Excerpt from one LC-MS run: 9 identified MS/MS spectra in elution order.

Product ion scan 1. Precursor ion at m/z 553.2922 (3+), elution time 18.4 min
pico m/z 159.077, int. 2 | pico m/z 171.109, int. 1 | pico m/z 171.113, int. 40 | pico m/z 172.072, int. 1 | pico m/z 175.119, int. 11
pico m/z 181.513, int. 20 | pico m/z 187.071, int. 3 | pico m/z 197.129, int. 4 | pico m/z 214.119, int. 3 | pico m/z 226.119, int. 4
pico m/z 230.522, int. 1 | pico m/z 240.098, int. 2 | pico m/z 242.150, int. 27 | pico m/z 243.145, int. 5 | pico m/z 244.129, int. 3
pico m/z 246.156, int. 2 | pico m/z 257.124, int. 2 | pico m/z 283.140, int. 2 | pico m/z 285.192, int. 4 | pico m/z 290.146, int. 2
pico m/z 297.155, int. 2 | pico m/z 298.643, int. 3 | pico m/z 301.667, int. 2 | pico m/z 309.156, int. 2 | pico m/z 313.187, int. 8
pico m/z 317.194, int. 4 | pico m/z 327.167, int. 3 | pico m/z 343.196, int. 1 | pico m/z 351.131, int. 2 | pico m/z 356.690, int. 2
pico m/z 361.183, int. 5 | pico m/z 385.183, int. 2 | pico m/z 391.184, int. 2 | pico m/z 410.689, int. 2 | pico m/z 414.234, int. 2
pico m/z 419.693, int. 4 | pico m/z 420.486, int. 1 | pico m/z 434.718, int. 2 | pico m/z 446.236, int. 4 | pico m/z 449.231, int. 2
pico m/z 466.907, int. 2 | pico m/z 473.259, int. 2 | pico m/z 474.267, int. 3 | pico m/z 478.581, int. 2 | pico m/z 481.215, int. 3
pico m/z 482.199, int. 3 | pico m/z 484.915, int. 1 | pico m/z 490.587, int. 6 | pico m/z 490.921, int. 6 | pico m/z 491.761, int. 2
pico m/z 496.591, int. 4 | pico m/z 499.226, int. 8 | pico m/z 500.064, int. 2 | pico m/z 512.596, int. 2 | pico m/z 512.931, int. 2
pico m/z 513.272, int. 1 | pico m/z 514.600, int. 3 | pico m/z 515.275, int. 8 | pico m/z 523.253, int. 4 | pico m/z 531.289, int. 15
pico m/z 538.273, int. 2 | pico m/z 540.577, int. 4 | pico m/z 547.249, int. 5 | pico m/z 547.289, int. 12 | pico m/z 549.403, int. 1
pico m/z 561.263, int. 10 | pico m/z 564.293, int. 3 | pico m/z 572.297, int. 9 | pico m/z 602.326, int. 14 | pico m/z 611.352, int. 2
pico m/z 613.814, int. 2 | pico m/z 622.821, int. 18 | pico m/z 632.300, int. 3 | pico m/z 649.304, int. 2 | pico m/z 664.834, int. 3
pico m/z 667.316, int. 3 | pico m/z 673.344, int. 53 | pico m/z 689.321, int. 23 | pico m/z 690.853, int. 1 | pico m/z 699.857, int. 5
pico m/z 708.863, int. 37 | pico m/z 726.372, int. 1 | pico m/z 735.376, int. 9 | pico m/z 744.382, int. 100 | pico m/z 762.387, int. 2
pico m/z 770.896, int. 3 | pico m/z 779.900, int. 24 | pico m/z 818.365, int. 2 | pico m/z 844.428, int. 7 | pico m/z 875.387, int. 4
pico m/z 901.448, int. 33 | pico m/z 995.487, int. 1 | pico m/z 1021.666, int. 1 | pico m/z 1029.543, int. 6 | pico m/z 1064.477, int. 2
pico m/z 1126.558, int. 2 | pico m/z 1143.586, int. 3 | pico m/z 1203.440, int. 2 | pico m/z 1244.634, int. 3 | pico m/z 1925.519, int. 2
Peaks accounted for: 744.382 (y16 2+); 673.344 (y14 2+); 171.113 (b2); 708.863 (y15 2+); 901.448 (y10); 242.150 (b3); 779.900 (y17 2+); 622.821 (y13 2+); 531.289 (y5); 602.326 (y6); 547.289 (parent-H2O 3+); 175.119 (y1); 572.297 (y12 2+); 735.376 (y16-H2O 2+); 313.187 (b4); 844.428 (y9); 1029.543 (y11); 243.145 (NK internal); 361.183 (y3); 699.857 (y15-H2O 2+); 226.119 (AAT-H2O internal); 496.591 (y16 3+); 285.192 (a4); 474.267 (y4); 1143.586 (y12); 244.129 (AAT internal); 770.896 (y17-H2O 2+); 187.071 (AD internal); 664.834 (y14-NH3 2+); 214.119 (AAA internal); 1244.634 (y13); 564.293 (b13 2+); 301.667 (y6 2+); 414.234 (b5); 257.124 (GQA internal); 1126.558 (y12-NH3); 356.690 (y7-H2O 2+); 613.814 (y13-H2O 2+); 159.077 (AD-CO internal); 290.146 (y2); 172.072 (GGG internal); 513.272 (y5-H2O)
Peptide candidates:
- VAAATTNKGGGQAGLADR, probability 0.99

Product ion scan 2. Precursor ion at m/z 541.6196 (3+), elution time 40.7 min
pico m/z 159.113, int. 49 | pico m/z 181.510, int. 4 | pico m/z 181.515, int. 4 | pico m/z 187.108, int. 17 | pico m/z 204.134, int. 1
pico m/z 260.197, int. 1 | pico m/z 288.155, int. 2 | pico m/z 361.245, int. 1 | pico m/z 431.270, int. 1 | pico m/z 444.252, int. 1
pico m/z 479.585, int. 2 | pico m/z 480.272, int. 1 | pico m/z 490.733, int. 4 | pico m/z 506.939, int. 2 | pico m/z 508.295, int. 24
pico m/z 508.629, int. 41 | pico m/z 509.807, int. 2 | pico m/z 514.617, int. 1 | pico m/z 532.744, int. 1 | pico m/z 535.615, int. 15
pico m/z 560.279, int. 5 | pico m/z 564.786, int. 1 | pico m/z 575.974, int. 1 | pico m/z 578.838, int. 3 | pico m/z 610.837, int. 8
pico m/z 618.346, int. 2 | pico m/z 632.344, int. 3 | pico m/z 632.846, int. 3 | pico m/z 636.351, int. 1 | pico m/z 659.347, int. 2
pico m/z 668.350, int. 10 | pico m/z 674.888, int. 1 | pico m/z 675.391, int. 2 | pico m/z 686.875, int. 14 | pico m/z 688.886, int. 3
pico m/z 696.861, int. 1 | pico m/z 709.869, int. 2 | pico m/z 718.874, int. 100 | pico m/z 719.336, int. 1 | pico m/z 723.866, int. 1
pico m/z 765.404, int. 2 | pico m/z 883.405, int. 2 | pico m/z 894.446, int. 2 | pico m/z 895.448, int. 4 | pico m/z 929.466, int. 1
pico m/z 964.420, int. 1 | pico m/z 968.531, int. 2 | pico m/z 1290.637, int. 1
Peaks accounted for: 718.874 (y12 2+); 159.113 (a2); 187.108 (b2); 535.615 (parent-H2O 3+); 686.875 (y12-CH4SO 2+); 668.350 (y11 2+); 610.837 (y10 2+); 578.838 (y10-CH4SO 2+); 479.585 (y12 3+); 659.347 (y11-H2O 2+); 509.807 (y8 2+); 288.155 (b3); 709.869 (y12-H2O 2+); 636.351 (y11-CH4SO 2+); 361.245 (y3); 260.197 (y2)
Peptide candidates:
- SVTDSDRIQLM[Oxidation]TLK, probability 0.90

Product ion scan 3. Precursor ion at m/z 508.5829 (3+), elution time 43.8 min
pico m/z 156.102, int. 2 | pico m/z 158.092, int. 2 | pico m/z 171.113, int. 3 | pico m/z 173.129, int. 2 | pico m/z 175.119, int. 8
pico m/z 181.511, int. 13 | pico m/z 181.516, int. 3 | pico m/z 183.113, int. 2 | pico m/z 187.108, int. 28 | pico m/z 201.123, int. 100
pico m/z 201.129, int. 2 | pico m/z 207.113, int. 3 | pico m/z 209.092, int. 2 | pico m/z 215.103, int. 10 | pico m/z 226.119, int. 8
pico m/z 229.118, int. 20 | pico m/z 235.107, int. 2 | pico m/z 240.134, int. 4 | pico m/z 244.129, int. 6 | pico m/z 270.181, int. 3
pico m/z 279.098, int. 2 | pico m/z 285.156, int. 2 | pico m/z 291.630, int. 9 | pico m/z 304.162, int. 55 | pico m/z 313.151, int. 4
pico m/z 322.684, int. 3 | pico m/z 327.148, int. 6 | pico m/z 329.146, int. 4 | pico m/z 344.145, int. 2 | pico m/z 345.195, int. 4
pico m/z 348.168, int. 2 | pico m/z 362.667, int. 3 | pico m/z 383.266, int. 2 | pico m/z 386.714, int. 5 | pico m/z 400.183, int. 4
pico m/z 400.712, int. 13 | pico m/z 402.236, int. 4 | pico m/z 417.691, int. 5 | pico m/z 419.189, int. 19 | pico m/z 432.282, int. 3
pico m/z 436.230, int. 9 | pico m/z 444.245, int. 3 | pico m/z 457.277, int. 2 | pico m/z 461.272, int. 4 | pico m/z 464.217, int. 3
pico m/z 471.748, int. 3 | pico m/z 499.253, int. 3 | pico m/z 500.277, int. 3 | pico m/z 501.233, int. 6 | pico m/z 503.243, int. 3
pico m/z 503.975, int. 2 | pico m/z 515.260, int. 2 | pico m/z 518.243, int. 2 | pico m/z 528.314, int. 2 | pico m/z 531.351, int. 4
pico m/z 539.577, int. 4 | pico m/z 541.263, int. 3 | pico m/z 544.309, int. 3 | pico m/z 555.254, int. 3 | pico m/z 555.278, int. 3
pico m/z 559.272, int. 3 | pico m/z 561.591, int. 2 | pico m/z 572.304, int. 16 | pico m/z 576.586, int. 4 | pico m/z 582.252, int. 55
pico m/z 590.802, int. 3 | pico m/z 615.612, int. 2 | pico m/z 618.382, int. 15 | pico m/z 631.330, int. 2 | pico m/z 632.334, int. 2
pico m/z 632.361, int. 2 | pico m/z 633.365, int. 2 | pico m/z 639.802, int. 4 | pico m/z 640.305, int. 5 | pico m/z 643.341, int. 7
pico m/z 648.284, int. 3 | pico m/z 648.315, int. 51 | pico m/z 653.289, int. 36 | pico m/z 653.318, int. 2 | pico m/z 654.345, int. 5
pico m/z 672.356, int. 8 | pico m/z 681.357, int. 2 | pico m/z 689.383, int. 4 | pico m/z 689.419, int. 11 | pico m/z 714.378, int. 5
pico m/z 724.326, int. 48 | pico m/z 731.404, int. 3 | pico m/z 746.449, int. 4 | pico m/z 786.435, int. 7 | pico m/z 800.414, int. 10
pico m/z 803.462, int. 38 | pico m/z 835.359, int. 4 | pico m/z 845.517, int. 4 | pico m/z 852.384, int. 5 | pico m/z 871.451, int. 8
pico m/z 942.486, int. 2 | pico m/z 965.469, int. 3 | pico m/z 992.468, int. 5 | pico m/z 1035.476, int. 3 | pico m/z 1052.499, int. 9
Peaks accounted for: 201.123 (a2); 304.162 (y2); 582.252 (y4); 648.315 (y11 2+); 724.326 (y6); 653.289 (y5); 229.118 (b2); 419.189 (y3); 400.712 (b7 2+); 800.414 (b7); 436.230 (b8 2+); 291.630 (y4 2+); 1052.499 (y9); 871.451 (b8); 672.356 (b6); 175.119 (y1); 244.129 (DK internal); 327.148 (y5 2+); 417.691 (y7-H2O 2+); 654.345 (b6-H2O); 640.305 (y11-NH3 2+ isotope); 852.384 (y7); 639.802 (y11-NH3 2+); 835.359 (y7-NH3); 207.113 (AY-CO internal); 590.802 (y10 2+); 1035.476 (y9-NH3); 559.272 (b5); 362.667 (y6 2+); 965.469 (y8); 444.245 (IDKS internal); 471.748 (b9 2+); 541.263 (b5-H2O); 457.277 (KSLQ internal); 942.486 (b9); 158.092 (y1-NH3); 518.243 (y9-NH3 2+); 344.145 (b3); 235.107 (AY internal); 279.098 (YD internal)
Peptide candidates:
- DIDKSLQAAYDER, probability 0.99

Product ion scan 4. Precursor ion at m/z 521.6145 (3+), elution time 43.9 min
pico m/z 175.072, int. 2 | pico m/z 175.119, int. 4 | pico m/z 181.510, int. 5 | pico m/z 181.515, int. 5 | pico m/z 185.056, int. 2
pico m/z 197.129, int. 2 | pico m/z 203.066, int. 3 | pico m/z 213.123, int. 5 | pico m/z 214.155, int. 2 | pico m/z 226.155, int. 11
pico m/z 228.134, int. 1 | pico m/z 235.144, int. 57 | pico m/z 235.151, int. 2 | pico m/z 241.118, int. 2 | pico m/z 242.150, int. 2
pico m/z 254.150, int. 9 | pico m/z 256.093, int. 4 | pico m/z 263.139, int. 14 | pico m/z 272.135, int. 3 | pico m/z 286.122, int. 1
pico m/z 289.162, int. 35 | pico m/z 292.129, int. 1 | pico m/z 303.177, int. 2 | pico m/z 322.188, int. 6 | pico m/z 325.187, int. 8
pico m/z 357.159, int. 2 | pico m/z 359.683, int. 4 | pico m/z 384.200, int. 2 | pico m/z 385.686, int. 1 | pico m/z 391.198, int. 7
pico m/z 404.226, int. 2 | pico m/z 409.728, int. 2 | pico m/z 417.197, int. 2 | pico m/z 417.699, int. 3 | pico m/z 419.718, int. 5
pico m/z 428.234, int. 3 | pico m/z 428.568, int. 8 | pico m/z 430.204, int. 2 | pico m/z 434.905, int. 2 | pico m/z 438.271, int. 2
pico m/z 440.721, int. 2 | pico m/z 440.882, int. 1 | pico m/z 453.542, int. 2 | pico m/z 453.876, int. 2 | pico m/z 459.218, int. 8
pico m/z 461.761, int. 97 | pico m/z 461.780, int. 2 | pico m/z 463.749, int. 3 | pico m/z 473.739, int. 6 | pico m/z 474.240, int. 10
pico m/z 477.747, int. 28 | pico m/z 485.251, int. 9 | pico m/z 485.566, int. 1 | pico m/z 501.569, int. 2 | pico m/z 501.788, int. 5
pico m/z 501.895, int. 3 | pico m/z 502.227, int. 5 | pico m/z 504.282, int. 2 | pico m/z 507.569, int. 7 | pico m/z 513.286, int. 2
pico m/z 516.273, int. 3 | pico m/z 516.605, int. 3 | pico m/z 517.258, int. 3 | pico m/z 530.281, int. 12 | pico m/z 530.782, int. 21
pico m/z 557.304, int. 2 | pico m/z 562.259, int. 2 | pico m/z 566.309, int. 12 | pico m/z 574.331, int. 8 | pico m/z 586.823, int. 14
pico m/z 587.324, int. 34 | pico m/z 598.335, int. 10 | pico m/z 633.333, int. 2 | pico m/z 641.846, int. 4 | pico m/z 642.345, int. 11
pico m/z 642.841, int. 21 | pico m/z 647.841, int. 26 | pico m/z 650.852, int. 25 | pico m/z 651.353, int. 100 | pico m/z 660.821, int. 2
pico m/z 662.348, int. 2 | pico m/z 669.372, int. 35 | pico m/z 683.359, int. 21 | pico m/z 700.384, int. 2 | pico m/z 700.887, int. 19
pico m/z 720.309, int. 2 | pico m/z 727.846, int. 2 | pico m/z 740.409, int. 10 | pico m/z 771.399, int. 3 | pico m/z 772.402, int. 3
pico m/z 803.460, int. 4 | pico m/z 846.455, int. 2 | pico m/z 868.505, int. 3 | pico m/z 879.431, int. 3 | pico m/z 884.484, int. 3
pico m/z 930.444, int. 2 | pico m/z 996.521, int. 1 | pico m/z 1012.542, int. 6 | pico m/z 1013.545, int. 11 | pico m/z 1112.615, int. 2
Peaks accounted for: 235.144 (a2); 289.162 (y2); 650.852 (y11 2+); 263.139 (b2); 586.823 (y10 2+); 530.281 (y9 2+); 642.345 (y11-NH3 2+); 391.198 (b3); 473.739 (y8 2+); 175.119 (y1); 359.683 (y6 2+); 641.846 (y11-H2O 2+); 272.135 (y2-NH3); 417.197 (y7 2+); 430.204 (DRTG internal); 504.282 (b4); 562.259 (y5); 700.384 (y12 2+)
Peptide candidates:
- YVQLLLDRTGDNR, probability 0.99

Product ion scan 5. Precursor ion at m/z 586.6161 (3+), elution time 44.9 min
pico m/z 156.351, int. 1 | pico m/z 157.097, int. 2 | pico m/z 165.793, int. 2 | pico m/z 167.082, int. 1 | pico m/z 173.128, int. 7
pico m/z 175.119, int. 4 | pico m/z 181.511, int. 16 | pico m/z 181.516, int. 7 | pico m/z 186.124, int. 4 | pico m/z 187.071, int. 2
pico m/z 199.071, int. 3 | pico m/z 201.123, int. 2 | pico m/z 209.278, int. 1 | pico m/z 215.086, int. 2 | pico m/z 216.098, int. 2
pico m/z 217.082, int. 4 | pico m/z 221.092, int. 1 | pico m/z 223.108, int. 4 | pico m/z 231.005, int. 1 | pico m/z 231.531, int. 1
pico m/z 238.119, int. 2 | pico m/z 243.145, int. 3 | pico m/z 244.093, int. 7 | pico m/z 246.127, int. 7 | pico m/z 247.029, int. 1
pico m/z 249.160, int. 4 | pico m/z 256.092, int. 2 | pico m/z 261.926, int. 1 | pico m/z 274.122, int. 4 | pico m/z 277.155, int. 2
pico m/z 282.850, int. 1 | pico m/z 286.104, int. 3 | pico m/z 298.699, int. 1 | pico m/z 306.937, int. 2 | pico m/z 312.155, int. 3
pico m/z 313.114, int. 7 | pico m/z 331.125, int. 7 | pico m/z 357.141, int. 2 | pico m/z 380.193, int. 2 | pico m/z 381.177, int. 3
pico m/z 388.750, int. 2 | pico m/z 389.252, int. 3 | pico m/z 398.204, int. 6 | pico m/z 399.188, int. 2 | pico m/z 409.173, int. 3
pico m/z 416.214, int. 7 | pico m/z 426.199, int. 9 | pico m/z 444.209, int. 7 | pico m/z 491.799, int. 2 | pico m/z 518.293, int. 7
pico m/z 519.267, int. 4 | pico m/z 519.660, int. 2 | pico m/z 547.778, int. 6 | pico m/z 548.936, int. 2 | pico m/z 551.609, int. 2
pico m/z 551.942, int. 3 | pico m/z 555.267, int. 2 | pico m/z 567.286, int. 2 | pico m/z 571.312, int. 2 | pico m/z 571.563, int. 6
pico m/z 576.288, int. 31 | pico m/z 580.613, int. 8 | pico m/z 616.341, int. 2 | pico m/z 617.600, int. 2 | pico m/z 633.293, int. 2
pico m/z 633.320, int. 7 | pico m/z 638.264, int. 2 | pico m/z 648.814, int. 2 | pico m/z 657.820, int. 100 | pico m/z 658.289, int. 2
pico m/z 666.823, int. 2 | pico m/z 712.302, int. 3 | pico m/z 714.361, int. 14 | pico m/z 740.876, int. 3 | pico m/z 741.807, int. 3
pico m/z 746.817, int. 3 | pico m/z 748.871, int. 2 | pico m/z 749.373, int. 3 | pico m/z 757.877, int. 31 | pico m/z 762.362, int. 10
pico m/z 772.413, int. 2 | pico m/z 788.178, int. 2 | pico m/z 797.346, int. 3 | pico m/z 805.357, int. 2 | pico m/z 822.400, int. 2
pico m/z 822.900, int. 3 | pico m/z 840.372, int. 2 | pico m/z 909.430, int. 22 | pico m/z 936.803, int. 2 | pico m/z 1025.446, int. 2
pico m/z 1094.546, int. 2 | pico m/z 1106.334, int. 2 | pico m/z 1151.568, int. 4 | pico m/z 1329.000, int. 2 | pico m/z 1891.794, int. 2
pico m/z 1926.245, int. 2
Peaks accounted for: 657.820 (y11 2+); 757.877 (y13 2+); 576.288 (y10 2+); 909.430 (y7); 714.361 (y12 2+); 762.362 (y6); 426.199 (b5-H2O); 580.613 (parent-H2O 3+); 416.214 (a5); 313.114 (b4-H2O); 244.093 (b3); 173.128 (SI-CO internal); 444.209 (b5); 331.125 (b4); 633.320 (y5); 518.293 (y4); 547.778 (y9 2+); 186.124 (y3-H2O 2+); 175.119 (y1); 217.082 (ES internal); 519.267 (y8 2+); 249.160 (IY-CO internal); 1151.568 (y10); 199.071 (ES-H2O internal); 822.900 (y14 2+ isotope); 243.145 (GGK internal); 749.373 (y13-H2O 2+ isotope); 389.252 (y3); 822.400 (y14 2+); 748.871 (y13-H2O 2+); 187.071 (GE internal); 648.814 (y11-H2O 2+); 216.098 (a3); 1094.546 (y9); 277.155 (IY internal); 201.123 (SI internal); 567.286 (y10-H2O 2+); 221.092 (YG internal)
Peptide candidates:
- GGESIYGGKFEDEITR, probability 0.99

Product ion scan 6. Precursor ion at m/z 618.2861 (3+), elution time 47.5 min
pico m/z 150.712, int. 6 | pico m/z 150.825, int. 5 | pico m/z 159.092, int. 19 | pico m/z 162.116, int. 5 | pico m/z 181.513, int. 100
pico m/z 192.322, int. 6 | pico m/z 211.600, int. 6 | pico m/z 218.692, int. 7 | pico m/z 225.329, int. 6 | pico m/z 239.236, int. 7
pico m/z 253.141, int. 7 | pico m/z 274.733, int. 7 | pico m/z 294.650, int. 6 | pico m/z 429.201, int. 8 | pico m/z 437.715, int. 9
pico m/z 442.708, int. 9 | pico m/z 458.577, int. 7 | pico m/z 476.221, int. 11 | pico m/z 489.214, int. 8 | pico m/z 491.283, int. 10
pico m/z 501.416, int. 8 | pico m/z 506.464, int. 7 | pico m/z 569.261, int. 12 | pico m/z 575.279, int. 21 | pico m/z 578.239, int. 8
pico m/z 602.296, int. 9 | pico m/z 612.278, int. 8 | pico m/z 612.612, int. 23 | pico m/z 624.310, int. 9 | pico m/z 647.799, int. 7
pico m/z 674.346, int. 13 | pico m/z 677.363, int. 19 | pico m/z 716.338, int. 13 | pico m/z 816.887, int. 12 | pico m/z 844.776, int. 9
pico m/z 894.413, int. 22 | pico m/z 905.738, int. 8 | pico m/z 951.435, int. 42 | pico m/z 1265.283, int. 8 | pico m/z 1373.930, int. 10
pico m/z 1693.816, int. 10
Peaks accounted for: 951.435 (y9); 612.612 (parent-NH3 3+); 894.413 (y8); 677.363 (y6); 159.092 (Imm-W); 716.338 (b6); 569.261 (y10 2+); 476.221 (y9 2+); 491.283 (y5); 442.708 (b7-H2O 2+); 602.296 (b5); 612.278 (parent-H2O 3+); 489.214 (b4)
Peptide candidates:
- C[Carbamidomethyl]KAELNWGGC[Carbamidomethyl]WSGTVK, probability 0.90

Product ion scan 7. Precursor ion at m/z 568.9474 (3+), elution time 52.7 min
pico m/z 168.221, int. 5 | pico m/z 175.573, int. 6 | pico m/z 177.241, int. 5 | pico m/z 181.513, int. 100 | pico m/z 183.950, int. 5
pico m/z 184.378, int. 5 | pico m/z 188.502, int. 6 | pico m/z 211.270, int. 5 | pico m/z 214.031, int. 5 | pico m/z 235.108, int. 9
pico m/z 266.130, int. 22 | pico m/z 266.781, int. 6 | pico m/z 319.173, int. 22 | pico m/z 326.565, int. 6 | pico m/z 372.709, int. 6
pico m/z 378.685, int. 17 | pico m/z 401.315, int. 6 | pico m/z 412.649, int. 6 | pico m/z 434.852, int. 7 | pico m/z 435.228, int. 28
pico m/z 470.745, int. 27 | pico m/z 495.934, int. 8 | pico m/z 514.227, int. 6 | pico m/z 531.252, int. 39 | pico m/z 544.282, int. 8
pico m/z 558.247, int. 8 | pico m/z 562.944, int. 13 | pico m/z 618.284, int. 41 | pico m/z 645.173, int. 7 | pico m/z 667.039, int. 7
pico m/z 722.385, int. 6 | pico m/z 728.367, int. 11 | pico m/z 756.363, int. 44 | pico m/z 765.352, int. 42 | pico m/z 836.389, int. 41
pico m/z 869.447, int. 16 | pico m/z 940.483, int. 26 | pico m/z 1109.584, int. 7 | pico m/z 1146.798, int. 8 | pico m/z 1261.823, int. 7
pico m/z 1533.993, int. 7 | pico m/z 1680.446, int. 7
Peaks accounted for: 756.363 (b7); 765.352 (y7); 618.284 (y6); 836.389 (y8); 531.252 (y5); 435.228 (b8 2+); 470.745 (b9 2+); 940.483 (b9); 319.173 (y3); 266.130 (y5 2+); 378.685 (b7 2+); 869.447 (b8); 562.944 (parent-H2O 3+); 728.367 (a7); 235.108 (FS internal); 544.282 (b10 2+); 514.227 (y5-NH3)
Peptide candidates:
- DDRGIQALAFSPDGSR, probability 0.90

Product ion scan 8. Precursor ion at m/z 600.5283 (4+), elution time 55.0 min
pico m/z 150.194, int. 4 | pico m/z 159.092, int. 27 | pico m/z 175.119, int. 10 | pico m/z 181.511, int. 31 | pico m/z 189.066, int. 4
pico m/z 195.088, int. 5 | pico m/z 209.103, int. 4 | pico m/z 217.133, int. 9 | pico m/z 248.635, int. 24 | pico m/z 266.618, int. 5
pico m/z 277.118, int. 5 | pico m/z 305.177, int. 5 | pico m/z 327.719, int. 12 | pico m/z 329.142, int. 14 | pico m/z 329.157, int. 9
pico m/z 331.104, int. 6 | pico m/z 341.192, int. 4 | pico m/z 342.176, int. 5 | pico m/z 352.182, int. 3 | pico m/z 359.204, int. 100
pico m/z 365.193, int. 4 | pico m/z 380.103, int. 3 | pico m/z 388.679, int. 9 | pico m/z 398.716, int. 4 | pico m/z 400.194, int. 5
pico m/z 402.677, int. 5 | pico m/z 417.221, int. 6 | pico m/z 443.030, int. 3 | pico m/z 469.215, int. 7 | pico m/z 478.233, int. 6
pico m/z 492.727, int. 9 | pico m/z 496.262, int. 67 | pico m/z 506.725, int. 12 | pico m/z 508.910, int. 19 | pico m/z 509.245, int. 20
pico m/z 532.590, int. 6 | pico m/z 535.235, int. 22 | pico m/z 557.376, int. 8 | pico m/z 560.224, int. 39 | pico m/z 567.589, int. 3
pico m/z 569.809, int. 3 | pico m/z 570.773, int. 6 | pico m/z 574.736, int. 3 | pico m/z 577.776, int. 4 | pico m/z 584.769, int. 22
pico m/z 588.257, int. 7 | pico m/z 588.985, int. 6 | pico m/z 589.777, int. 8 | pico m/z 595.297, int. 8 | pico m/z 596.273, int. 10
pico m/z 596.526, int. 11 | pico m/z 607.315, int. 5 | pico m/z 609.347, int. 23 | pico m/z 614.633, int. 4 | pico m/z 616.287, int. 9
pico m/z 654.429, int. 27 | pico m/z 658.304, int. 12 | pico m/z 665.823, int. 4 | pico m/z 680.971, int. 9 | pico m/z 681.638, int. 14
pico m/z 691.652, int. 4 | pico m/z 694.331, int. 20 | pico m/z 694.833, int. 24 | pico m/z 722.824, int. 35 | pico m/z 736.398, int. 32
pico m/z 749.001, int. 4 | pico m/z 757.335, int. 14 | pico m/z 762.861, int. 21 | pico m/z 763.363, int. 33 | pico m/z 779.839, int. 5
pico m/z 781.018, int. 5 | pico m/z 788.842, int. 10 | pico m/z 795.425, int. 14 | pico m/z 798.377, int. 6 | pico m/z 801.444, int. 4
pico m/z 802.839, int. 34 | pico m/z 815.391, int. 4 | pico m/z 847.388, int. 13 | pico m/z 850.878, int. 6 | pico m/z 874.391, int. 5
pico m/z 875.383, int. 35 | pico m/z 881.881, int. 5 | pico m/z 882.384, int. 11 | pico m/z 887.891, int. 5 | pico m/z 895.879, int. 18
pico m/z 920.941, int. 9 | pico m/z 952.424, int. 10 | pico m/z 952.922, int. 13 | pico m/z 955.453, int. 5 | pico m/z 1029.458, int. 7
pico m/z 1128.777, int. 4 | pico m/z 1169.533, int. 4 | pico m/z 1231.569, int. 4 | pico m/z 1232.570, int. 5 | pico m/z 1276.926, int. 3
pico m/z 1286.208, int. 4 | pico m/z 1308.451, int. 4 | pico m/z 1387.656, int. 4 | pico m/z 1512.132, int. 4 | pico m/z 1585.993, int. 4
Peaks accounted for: 359.204 (y3); 496.262 (y4); 560.224 (b5); 875.383 (b8); 722.824 (b13 2+); 802.839 (b14 2+); 763.363 (y12 2+ isotope); 159.092 (Imm-W); 694.833 (y11 2+ isotope); 248.635 (y4 2+); 609.347 (y5); 584.769 (b11 2+); 535.235 (b10 2+); 762.861 (y12 2+); 694.331 (y11 2+); 509.245 (y12 3+ isotope); 508.910 (y12 3+); 895.879 (b15 2+); 329.142 (b6 2+); 795.425 (y6); 952.922 (b16 2+ isotope); 847.388 (a8); 658.304 (b12 2+); 506.725 (b9 2+); 596.526 (parent-NH3 4+ isotope); 596.273 (parent-NH3 4+); 952.424 (b16 2+); 175.119 (y1); 616.287 (y9 2+); 680.971 (b17 3+); 329.157 (b3); 532.590 (y13 3+); 478.233 (y7 2+); 798.377 (y13 2+); 195.088 (HG internal); 955.453 (y7); 305.177 (y5 2+); 402.677 (b7 2+); 1232.570 (y9 isotope); 342.176 (y3-NH3); 400.194 (b4); 277.118 (FE internal); 341.192 (y3-H2O); 1387.656 (y11); 209.103 (AH internal); 1231.569 (y9); 665.823 (y10 2+); 365.193 (AHGV internal)
Peptide candidates:
- RGDAC[Carbamidomethyl]PFAHGVFEC[Carbamidomethyl]WLHPSR, probability 0.99

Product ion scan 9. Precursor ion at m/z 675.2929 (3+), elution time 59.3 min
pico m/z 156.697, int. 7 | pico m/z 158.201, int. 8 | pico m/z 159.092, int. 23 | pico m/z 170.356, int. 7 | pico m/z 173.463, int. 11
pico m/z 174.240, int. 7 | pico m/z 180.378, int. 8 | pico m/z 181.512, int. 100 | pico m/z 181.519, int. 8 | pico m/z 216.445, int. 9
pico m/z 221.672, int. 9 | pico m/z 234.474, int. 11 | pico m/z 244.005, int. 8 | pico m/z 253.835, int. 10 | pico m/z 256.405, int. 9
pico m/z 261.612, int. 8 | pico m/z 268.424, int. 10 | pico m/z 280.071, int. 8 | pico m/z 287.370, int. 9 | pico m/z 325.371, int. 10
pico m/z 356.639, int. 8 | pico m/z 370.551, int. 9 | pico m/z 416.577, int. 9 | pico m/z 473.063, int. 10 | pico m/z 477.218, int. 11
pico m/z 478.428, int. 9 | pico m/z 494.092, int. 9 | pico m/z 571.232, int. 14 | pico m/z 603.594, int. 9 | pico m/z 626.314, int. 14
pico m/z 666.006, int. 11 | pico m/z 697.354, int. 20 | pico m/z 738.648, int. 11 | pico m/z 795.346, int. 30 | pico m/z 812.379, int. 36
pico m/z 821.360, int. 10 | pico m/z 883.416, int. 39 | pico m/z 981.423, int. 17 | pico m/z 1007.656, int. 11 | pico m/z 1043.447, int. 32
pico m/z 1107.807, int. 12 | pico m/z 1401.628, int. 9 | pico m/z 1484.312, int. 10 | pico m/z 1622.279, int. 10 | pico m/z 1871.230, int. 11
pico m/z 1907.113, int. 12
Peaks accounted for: 883.416 (y8); 812.379 (y7); 1043.447 (y9); 795.346 (b6); 159.092 (Imm-W); 697.354 (y6); 981.423 (b7); 626.314 (y5); 571.232 (b8 2+)
Peptide candidates:
- FHSFEFWC[Carbamidomethyl]ADATNTYK, probability 0.90

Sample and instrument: The sample comes from Chlamydomonas reinhardtii. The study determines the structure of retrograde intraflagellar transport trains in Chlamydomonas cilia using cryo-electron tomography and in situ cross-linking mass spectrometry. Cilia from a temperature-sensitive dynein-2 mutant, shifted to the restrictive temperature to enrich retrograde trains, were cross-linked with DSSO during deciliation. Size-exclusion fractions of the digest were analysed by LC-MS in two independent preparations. Experimental condition: strain: CC-4422 (dhc1b-3, mt+); genotype: dhc1b-3 temperature-sensitive dynein-2 heavy chain mutant; material: cilia; treatment: 34 °C for 10 hours, in situ DSSO cross-linking; medium: Tris-acetate-phosphate (TAP); extract: DSSO cross-linked peptides, size exclusion chromatography fraction; fraction: SEC B12. Enzyme used for proteolysis: trypsin. The peptides were measured on Orbitrap Eclipse.